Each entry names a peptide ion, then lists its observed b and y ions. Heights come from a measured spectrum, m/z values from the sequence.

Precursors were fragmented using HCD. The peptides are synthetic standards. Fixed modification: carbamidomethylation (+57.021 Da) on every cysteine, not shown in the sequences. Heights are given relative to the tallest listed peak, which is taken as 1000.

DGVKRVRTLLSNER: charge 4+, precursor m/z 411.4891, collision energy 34
173.056 , 40 <b2>
175.119 , 860 <y1>
209.606 , 10 <y3^2>
253.122 , 30 <y4^2>
304.162 , 290 <y2>
304.851 , 40 <b8^3>
342.545 , 60 <b9^3>
380.240 , 50 <b10^3>
406.248 , 20 <b7^2>
409.251 , 30 <b11^3>
415.246 , 60 <y10^3>
418.204 , 550 <y3>
456.772 , 70 <b8^2>
457.944 , 280 <y11^3>
490.967 , 300 <y12^3>
505.237 , 630 <y4>
509.974 , 1000 <y13^3>
513.314 , 470 <b9^2>
544.315 , 50 <y9^2>
569.856 , 170 <b10^2>
613.372 , 70 <b11^2>
618.321 , 40 <y5>
670.394 , 40 <b12^2>
686.413 , 20 <y11^2>
731.405 , 20 <y6>

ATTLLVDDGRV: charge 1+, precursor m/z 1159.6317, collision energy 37
173.092 , 50 <b2>
274.140 , 200 <b3>
331.209 , 1000 <y3>
387.224 , 360 <b4>
446.236 , 520 <y4>
500.308 , 100 <b5>
561.263 , 60 <y5>
660.331 , 60 <y6>
1042.553 , 130 <b10>

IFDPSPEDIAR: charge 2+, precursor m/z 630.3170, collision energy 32
175.119 , 40 <y1>
246.156 , 20 <y2>
261.160 , 140 <b2>
350.685 , 200 <y6^2>
359.240 , 100 <y3>
376.187 , 140 <b3>
394.201 , 50 <y7^2>
442.727 , 170 <y8^2>
474.267 , 50 <y4>
500.241 , 40 <y9^2>
603.310 , 30 <y5>
700.362 , 370 <y6>
787.394 , 140 <y7>
884.447 , 1000 <y8>
999.474 , 230 <y9>
1146.543 , 50 <y10>

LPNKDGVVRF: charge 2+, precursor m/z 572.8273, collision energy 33
166.086 , 50 <y1>
211.144 , 60 <b2>
322.187 , 40 <y2>
325.187 , 20 <b3>
410.737 , 50 <y7^2>
421.256 , 40 <y3>
453.282 , 20 <b4>
467.759 , 160 <y8^2>
490.288 , 30 <b9^2>
516.285 , 1000 <y9^2>
520.324 , 10 <y4>
568.309 , 30 <b5>
577.346 , 330 <y5>
692.373 , 440 <y6>
820.468 , 260 <y7>
934.510 , 350 <y8>
1031.563 , 120 <y9>

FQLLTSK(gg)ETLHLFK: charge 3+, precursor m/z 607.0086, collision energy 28
147.113 , 60 <y1>
204.136 , 30 <y3^2>
276.134 , 480 <b2>
294.181 , 80 <y2>
389.218 , 140 <b3>
407.265 , 50 <y3>
502.302 , 50 <b4>
544.324 , 60 <y4>
565.322 , 30 <y8^2>
608.838 , 120 <y9^2>
657.408 , 40 <y5>
659.362 , 330 <y10^2>
706.880 , 30 <b11^2>
715.904 , 360 <y11^2>
758.456 , 60 <y6>
772.446 , 1000 <y12^2>
836.475 , 90 <y13^2>
887.499 , 80 <y7>
1129.636 , 20 <y8>
1216.668 , 30 <y9>
1317.716 , 30 <y10>